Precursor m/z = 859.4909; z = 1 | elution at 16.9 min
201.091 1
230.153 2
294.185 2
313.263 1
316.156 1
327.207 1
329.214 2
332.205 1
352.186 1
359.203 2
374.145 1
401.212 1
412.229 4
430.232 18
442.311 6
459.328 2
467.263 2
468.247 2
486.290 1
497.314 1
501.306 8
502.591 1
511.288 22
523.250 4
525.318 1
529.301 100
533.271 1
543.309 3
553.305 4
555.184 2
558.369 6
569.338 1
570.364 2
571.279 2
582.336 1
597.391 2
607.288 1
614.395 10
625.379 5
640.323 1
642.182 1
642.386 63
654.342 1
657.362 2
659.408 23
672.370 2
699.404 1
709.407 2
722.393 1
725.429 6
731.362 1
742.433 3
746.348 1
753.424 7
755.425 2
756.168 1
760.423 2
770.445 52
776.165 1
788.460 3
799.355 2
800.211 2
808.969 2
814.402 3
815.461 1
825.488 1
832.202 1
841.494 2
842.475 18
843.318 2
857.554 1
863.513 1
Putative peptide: AETKVLQA
P(correct): 0.99
Elemental formula: C37H66N10O13; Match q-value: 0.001; Species: Homo sapiens; Residues whose order the peaks leave open: none
Annotated peaks:
201.091 → b2
230.153 → internal-TK
412.229 → b4-H2O
430.232 → b4
442.311 → internal-TKVL
501.306 → a5
511.288 → b5-H2O
529.301 → b5
558.369 → y5
614.395 → a6
642.386 → b6
659.408 → y6
753.424 → b7-NH3
770.445 → b7
788.460 → y7
841.494 → precursor-H2O
842.475 → precursor-NH3

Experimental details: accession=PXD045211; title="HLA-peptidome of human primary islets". Species: Homo sapiens. Sample conditions: material: pancreatic islets; clinical group: non-diabetic donor; treatment: none (untreated); extract: HLA class I-bound peptides (W6/32 immunoprecipitation). These are peptides measured without any protease digest. Acquired on timsTOF SCP.